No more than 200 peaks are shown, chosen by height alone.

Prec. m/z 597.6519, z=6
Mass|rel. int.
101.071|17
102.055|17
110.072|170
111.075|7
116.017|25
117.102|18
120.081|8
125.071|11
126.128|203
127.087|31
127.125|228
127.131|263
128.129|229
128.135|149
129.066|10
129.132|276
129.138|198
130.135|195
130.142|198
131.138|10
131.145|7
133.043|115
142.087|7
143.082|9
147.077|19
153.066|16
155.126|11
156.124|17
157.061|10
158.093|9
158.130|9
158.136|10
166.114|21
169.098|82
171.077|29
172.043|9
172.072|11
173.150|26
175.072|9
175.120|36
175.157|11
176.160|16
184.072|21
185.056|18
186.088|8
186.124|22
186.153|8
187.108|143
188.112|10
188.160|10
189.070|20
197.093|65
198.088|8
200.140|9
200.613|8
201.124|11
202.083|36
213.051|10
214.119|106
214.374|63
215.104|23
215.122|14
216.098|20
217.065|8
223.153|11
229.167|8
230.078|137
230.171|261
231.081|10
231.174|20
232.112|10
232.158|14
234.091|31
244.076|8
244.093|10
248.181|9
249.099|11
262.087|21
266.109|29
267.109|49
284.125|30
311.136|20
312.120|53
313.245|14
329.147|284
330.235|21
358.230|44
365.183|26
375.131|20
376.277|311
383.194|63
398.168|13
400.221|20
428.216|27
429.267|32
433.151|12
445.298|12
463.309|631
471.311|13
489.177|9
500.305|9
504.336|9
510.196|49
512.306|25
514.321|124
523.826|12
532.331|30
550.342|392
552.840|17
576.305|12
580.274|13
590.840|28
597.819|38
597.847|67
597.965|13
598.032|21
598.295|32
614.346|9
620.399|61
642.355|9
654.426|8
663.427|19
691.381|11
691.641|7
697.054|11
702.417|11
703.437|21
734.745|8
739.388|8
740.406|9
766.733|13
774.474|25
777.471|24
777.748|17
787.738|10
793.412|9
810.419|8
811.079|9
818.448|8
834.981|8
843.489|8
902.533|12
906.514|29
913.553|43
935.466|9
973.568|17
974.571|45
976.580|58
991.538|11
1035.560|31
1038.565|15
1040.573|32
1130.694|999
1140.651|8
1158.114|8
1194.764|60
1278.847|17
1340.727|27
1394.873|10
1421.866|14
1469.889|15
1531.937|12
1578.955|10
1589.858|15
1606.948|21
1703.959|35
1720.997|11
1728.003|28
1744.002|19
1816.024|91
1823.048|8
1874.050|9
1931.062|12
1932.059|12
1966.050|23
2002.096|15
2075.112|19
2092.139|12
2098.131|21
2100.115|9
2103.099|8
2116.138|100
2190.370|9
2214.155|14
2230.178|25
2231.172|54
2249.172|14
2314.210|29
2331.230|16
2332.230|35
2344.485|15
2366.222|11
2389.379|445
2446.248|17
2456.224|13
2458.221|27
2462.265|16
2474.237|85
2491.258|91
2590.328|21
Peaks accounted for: 101.07 Imm-Q | 102.06 Imm-E | 110.07 Imm-H | 111.08 Imm-H M+1 | 126.13 reporter | 127.13 reporter | 127.13 reporter | 128.13 reporter | 128.14 reporter | 129.13 reporter | 129.14 reporter | 130.14 reporter | 130.14 reporter | 131.14 reporter | 131.15 reporter | 133.04 Imm-C(cam) | 186.12 a2 | 197.09 b2-NH3 | 214.12 b2 | 215.12 b2 M+1 | 223.15 y2-H2O++ | 230.17 cleaved tag | 231.17 cleaved tag M+1 | 232.16 y2++ | 311.14 b3-H2O | 312.12 b3-NH3 | 329.15 b3 | 376.28 y1 | 400.22 a4 | 428.22 b4 | 433.15 int(C(cam)TNG) | 445.30 y2-H2O | 463.31 y2 | 489.18 int(NDVC(cam)) | 510.20 int(HEEN) | 532.33 y3-H2O | 550.34 y3 | 663.43 y4 | 777.47 y5 | 906.51 y6 | 1035.56 y7
Potential peptides:
1) VNDVC(cam)TNGQDLIK(tmt)K(tmt)NNHHEENISSK(tmt), probability 90%
Modifications: carbamidomethylation on C5, a TMT 6/10/11-plex tag on K13, a TMT 6/10/11-plex tag on K14 and a TMT 6/10/11-plex tag on K25; Explained intensity: 49%; Protein match: Spectrin alpha chain, non-erythrocytic 1 (SPTAN1, Q13813); Organism: Homo sapiens; Neutral mass: 3579.868 Da; Order taken from the database: V1-N2, C5-H18

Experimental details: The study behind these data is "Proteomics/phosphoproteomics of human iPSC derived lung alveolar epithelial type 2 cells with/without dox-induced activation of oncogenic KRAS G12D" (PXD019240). The sample material stems from Homo sapiens. Sample details: strain: iPSC line with NKX2-1 GFP and SFTPC tdTomato reporters; material: iPSC-derived alveolar epithelial type 2 cells; genotype: doxycycline-inducible KRAS G12D in AAVS1; extract: whole proteome; tmt mix: doxycycline vs vehicle. Digestion of the proteins employed trypsin. Acquired on Q Exactive HF-X. Fragment peaks have been charge-reduced to 1+ wherever their charge could be determined.